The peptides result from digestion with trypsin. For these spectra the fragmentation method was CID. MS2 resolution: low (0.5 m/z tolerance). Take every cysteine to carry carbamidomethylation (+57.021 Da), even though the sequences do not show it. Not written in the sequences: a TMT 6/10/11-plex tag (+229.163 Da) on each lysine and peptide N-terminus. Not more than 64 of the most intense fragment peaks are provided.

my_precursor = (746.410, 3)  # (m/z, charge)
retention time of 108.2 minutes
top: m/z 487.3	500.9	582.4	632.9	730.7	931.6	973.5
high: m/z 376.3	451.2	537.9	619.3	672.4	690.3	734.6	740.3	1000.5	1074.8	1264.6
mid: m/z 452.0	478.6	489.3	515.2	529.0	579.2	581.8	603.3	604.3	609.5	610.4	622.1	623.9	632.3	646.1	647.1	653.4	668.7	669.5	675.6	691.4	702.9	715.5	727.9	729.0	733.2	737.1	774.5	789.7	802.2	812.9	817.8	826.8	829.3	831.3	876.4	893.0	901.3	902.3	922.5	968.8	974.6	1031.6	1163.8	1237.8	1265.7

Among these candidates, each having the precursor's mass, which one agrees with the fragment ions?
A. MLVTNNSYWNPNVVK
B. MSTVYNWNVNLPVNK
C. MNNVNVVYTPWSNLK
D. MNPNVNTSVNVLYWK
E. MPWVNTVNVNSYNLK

C.

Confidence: near certain
Peaks accounted for:
y1 376.3
y2 489.3
y3 603.3
y4 690.3
y5 876.4
y6 973.5
y6++ 487.3
y7 1074.8
y7++ 537.9
y8 1237.8
y8++ 619.3
b5 802.2
b6 901.3
b7 1000.5
b7++ 500.9
b8++ 582.4
b9 1264.6
b9++ 632.9
b11++ 774.5
b12++ 817.8
b14++ 931.6
y8-H2O++ 610.4
b9-H2O++ 623.9
b14-H2O++ 922.5
b10-H2O++ or y4-H2O 672.4
y3 iso1 604.3
y4 iso1 691.4
b6 iso1 902.3
y6 iso1 974.6
b9 iso1 1265.7